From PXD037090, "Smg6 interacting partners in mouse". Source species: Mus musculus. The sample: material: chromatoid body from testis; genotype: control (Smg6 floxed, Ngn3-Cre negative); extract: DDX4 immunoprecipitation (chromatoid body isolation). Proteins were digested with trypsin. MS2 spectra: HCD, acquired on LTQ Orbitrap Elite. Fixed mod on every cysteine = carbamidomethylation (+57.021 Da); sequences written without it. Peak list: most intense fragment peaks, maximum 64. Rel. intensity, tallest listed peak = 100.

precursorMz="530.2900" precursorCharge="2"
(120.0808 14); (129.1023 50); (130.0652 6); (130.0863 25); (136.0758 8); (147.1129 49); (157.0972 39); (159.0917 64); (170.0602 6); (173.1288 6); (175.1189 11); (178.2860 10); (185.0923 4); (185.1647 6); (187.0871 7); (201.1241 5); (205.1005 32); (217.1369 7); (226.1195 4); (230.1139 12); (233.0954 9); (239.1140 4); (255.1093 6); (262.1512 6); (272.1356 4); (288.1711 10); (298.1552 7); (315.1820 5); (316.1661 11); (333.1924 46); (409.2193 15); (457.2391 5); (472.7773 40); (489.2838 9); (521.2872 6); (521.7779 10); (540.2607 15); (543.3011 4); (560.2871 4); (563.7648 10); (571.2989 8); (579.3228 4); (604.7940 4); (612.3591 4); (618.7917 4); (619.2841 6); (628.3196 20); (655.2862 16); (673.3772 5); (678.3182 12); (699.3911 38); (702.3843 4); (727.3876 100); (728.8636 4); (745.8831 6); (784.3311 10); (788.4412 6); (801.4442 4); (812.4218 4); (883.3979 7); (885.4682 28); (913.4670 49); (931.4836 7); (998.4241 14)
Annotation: 147.11 [y1+]; 333.19 [y2+]; 489.28 [y4+]; 788.44 [y6+]; 472.78 [y7++]; 272.14 [b2+]; 571.30 [b4+]; 628.32 [b5+]; 727.39 [b6+]; 913.47 [b7+]; 457.24 [b7++]; 129.10 [y1-H2O+]; 130.09 [y1-NH3+]; 315.18 [y2-H2O+]; 316.17 [y2-NH3+]; 255.11 [b2-NH3+]; 543.30 [a4+]; 699.39 [a6+]; 885.47 [a7+]; 521.29 [parent-H2O++]; 521.78 [parent-NH3++]; 157.10 [int. GV]; 159.09 [Imm-W]
Potential peptides:
1) DRWLGVWK - firm
Modifications: none
Calculated monoisotopic mass: 1058.5661 Da
Explained intensity: 65%
Backbone bonds with an ion: 6 of 7
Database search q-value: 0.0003
Species: Mus musculus
Measured neutral mass: 1058.565 Da